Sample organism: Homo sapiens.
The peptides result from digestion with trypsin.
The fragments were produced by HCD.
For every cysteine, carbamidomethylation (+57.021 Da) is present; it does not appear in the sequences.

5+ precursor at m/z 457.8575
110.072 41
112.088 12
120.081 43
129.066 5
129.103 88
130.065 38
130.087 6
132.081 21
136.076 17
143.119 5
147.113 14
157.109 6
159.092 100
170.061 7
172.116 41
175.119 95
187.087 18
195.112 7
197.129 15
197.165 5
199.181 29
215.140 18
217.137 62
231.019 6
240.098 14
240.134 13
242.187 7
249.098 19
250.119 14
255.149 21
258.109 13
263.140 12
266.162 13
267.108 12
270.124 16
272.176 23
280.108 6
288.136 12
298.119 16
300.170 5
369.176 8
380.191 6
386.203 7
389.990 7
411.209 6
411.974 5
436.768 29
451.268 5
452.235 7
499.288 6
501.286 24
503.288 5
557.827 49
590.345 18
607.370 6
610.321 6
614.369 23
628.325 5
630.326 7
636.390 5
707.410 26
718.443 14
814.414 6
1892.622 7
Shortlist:
1. MIKEQIEWLIEHKYIRR [99%]
Modifications: none
Elemental formula: C105H169N29O26S
Mass error: -0.1 ppm
Matched intensity: 54%
Cleavages seen: 8 of 16
Fragment assignments: imm(H) (110.072); imm(R-NH3) (112.088); imm(Y) (136.076); y1-H2O (157.109); imm(W) (159.092); y1 (175.119); a2 (217.137); internal EQ-H2O (240.098); internal IK (242.187); internal EH-H2O (249.098); internal EQ (258.109); internal HK (266.162); internal EH (267.108); internal WL-CO (272.176); internal WL (300.170); internal IEH (380.191); internal KEQ (386.203); y6++ (436.768); internal IKEQ (499.288); y7++ (501.286); y8++ (557.827); y4-NH3 (590.345); y4 (607.370); y9++ (614.369); b5 (630.326); y10++ (707.410); y5-NH3 (718.443)